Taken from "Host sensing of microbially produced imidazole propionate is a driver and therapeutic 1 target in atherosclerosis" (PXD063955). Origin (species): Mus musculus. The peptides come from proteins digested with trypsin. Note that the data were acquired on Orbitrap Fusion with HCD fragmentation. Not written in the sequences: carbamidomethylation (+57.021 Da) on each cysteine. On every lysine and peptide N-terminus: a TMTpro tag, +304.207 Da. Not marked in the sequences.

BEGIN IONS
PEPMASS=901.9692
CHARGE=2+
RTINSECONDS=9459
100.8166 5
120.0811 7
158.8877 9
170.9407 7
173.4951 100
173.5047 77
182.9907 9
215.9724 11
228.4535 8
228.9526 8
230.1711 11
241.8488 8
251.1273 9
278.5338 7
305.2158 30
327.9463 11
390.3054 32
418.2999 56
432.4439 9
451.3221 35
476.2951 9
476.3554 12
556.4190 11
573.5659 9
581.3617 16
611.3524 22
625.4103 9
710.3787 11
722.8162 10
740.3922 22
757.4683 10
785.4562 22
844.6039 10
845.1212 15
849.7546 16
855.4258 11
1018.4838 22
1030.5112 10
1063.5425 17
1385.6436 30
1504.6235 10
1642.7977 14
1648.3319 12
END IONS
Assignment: IYGFYDECK (near certain, 99%)
Modifications: only the fixed ones
Chemical formula: C71[13C]14H125N13[15N]4O23S
Precursor error: +1.8 ppm
Matched intensity: 42%
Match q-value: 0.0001
Observed mass: 1801.924 Da
Order taken from the database: G3-F4
Labelled peaks:
* 451.3221 = y1 +K
* 611.3524 = y2 +C
* 740.3922 = y3 +E
* 855.4258 = y4 +D
* 1018.4838 = y5 +Y
* 1385.6436 = y8 +YGF
* 418.2999 = b1 +I
* 581.3617 = b2 +Y
* 785.4562 = b4 +GF
* 1063.5425 = b6 +YD
* 390.3054 = a1
* 120.0811 = immonium F
* 305.2158 = intact tag